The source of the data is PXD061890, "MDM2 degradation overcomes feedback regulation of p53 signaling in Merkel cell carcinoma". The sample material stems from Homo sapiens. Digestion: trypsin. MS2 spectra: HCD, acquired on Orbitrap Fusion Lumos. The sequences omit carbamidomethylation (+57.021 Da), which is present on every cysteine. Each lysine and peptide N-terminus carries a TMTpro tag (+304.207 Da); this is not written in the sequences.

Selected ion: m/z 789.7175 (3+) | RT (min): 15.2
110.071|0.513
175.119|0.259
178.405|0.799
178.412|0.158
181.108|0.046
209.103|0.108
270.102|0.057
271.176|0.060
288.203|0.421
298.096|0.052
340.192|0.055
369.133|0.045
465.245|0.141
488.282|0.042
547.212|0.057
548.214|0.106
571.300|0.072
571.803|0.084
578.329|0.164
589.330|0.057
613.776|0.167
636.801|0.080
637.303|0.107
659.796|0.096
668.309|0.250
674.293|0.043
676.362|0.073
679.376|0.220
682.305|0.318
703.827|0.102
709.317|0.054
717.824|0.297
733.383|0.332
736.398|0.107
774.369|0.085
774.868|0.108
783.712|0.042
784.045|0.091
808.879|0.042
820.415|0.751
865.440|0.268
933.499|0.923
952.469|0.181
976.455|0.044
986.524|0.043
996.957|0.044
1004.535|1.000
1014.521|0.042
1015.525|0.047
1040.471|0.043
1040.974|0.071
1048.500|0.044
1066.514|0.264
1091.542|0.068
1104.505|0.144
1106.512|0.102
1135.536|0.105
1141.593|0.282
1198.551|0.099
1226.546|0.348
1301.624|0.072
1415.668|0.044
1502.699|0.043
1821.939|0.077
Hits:
1) CLTGESNCHALSGSTAELR (almost certain, 99%)
Matched intensity: 76%
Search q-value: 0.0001
From protein: Nesprin-2 (SYNE2, Q8WXH0)
Species: Homo sapiens
Neutral mass: 2366.131 Da
Labelled peaks: 1004.535 y10, 933.499 y9, 820.415 y8, 110.071 immonium H, 288.203 y2, 1226.546 b8, 733.383 y7, 682.305 b9(2+), 717.824 b10(2+), 1141.593 y11, 865.440 b5, 1066.514 b7, 175.119 y1, 679.376 b3, 952.469 b6, 578.329 b2, 465.245 b1, 209.103 HA internal, 774.868 b11(2+) iso1, 736.398 b4, 1198.551 a8, 784.045 parent-17(3+), 774.369 b11(2+), 571.803 y11(2+) iso1, 676.362 y6, 571.300 y11(2+), 1301.624 y12, 1040.974 b17(2+) iso1, 271.176 y2-17, 589.330 y5, 270.102 CH-28 internal, 709.317 b10-17(2+), 298.096 CH internal, 181.108 HA-28 internal, 369.133 CHA internal, 1415.668 y13, 1048.500 b7-18, 986.524 y10-18, 1040.471 b17(2+), 1502.699 y14, 808.879 b12-18(2+), 488.282 y4, 783.712 parent-18(3+)